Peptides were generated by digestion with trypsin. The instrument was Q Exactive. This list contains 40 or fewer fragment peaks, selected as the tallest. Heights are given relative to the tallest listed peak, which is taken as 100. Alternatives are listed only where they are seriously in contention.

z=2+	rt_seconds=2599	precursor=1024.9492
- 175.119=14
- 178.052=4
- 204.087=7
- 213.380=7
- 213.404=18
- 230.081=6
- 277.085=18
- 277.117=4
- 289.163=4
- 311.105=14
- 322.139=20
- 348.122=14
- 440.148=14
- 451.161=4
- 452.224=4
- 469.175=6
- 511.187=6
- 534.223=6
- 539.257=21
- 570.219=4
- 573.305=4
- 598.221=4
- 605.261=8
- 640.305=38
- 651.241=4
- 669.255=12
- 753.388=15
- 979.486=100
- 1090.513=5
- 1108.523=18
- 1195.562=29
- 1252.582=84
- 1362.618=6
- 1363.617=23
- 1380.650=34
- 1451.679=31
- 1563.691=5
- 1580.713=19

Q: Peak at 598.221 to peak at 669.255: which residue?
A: For a gap of 71.034, the match is alanine (A), with residue mass 71.037.

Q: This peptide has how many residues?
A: Its length is 18 residues.

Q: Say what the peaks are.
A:
175.119	y1
277.085	internal M(+15.99)E
289.163	y2
311.105	internal YM(+15.99)
322.139	b3
348.122	internal M(+15.99)EA
440.148	internal YM(+15.99)E
451.161	b4-H2O
452.224	y3
469.175	b4
511.187	internal AYM(+15.99)E
534.223	b5-CH4SO
539.257	y4
570.219	a5
598.221	b5
640.305	y5
651.241	b6-H2O
669.255	b6
753.388	y6
979.486	y8
1090.513	y9-H2O
1108.523	y9
1195.562	y10
1252.582	y11
1362.618	y12-H2O
1363.617	y12-NH3
1380.650	y12
1451.679	y13
1563.691	y14-NH3
1580.713	y14

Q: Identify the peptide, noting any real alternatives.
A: SAYM(+15.99)EAQGSEPEITSYNR (high)

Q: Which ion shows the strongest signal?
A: The ion observed at m/z 979.486 is y8. It represents the last 8 residues (PEITSYNR), charge 1+.